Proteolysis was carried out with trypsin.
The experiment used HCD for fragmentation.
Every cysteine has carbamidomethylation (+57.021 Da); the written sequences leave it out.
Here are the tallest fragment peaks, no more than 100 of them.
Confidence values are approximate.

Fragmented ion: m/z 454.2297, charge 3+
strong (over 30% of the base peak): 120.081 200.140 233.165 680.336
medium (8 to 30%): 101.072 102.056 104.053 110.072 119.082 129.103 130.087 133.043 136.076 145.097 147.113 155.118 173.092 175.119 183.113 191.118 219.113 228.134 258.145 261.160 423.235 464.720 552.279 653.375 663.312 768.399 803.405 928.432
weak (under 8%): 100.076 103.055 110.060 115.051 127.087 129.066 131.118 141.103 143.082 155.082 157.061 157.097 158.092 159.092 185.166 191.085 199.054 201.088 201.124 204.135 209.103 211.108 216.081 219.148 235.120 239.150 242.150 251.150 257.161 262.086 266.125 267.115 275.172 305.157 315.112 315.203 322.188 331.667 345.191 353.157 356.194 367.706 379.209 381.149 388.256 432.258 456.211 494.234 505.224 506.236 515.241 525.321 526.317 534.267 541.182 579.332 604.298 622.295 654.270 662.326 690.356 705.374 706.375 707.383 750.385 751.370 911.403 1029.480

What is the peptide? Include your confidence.
IFATCN[Deamidated]GAHIQK 0.99

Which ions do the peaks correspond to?
Imm-Q at 101.072, Imm-H at 110.072, Imm-F at 120.081, y1-H2O at 129.103, y1-NH3 at 130.087, Imm-C(cam) at 133.043, y1 at 147.113, a2 at 233.165, y2-H2O at 257.161, y2-NH3 at 258.145, b2 at 261.160, internal GAH at 266.125, y2 at 275.172, internal AHI at 322.188, internal HIQ at 379.209, y3 at 388.256, y8-NH3++ at 456.211, y8++ at 464.720, y9-H2O++ at 506.236, y9++ at 515.241, y4 at 525.321, y5-NH3 at 579.332, y6 at 653.375, y7-NH3 at 751.370, y7 at 768.399, y8-NH3 at 911.403, y8 at 928.432, y9 at 1029.480

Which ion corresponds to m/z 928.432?
The identity of the m/z 928.432 peak is y8: the last 8 residues (CNGAHIQK), charge 1+.

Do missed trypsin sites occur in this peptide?
Missed cleavages: none.

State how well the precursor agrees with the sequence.
Error +5.0 ppm vs. calculated m/z 454.2275.

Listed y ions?
y1, y2, y3, y4, y6, y7, y8 and y9.